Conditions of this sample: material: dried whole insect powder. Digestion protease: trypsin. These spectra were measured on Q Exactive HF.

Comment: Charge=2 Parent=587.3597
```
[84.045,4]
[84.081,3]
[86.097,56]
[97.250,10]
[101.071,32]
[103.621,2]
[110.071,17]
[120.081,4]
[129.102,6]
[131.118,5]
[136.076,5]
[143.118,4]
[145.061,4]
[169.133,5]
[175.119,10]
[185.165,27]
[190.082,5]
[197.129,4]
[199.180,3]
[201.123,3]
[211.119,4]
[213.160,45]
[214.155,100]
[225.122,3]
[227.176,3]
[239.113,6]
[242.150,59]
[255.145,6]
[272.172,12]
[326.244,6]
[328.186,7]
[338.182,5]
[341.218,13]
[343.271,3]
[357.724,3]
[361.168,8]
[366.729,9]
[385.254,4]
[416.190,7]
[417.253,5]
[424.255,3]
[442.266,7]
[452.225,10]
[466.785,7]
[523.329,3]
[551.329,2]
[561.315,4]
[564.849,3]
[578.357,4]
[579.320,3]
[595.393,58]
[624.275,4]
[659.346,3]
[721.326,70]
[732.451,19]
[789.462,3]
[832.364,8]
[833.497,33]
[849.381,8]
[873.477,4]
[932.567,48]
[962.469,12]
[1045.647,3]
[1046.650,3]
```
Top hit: (cam)-AIVTHPLLPR
Confidence: 0.80
Could also be: none of these 0.20
Measured neutral mass: 1172.705 Da
Explained peaks: y1 (175.119), y2 (272.172), y3 (385.254), y5 (595.393), y6 (732.451), y6^2 (366.729), y7 (833.497), y7^2 (417.253), y8 (932.567), y8^2 (466.785), y9 (1045.647), y9^2 (523.329), b2 (242.150), b3 (341.218), b4 (442.266), b5 (579.320), b7 (789.462), y2-NH3 (255.145), b4-H2O (424.255), b5-H2O (561.315), a1 (101.071), a2 (214.155), a5 (551.329), precursor-H2O^2 (578.357), int(IV-CO) (185.165), int(LL-CO) (199.180), int(VT) (201.123), int(TH-CO) (211.119), int(IV) (213.160), int(LL) (227.176), int(TH) (239.113), int(VTH) (338.182), immonium L/I (86.097), immonium H (110.071), y9 M+1 (1046.650)